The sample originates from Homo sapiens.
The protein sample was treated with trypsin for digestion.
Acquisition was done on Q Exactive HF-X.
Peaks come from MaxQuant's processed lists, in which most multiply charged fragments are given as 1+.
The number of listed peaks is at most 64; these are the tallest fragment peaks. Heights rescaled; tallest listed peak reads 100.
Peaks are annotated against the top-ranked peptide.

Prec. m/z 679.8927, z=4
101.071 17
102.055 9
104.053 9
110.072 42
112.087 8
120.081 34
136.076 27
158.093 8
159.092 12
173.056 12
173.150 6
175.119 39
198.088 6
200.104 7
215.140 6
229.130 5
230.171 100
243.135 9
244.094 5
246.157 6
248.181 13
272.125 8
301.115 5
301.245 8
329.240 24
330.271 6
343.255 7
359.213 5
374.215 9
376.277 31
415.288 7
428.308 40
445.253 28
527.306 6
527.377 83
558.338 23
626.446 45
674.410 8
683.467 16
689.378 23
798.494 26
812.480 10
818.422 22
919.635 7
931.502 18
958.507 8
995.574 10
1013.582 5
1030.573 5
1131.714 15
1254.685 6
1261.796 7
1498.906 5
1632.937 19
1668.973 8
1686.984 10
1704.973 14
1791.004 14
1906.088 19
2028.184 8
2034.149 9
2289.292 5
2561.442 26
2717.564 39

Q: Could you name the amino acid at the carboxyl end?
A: Residue: arginine (R).

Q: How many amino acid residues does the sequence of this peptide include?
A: 22 amino acid residues.

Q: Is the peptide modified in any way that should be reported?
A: Yes, modified as follows: a TMT 6/10/11-plex tag on the N-terminus and a TMT 6/10/11-plex tag on K11.

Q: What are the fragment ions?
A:
101.071	Q immonium
102.055	E immonium
104.053	M immonium
112.087	R-NH3 immonium
158.093	y1-NH3
173.056	int(GD)
175.119	y1
200.104	int(AQ)
215.140	int(LE-CO)
229.130	y2-NH3
230.171	tag ion
243.135	int(LE)
244.094	int(DQ)
246.157	y2
272.125	int(VGD)
301.115	int(GDQ)
301.245	a1
329.240	b1
374.215	y3
415.288	int(GK[+229.1629])
428.308	b2
445.253	y4
527.377	b3
558.338	y5
626.446	b4
683.467	b5
689.378	y6
798.494	b6
818.422	y7
931.502	y8
995.574	b8-H2O
1013.582	b8
1030.573	y9
1498.906	b11
1632.937	y13
1668.973	b13-H2O
1686.984	b13
1791.004	y15
2028.184	b16

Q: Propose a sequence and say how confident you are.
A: [+229.1629]-VVVVGDQSAGK[+229.1629]TSVLEMIAQAR
ID confidence: very strong, 99%

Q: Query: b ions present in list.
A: b1, b2, b3, b4, b5, b6, b8, b11, b13 and b16.

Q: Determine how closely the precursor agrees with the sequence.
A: Since the calculated m/z is 679.8912, the error works out to +2.1 ppm.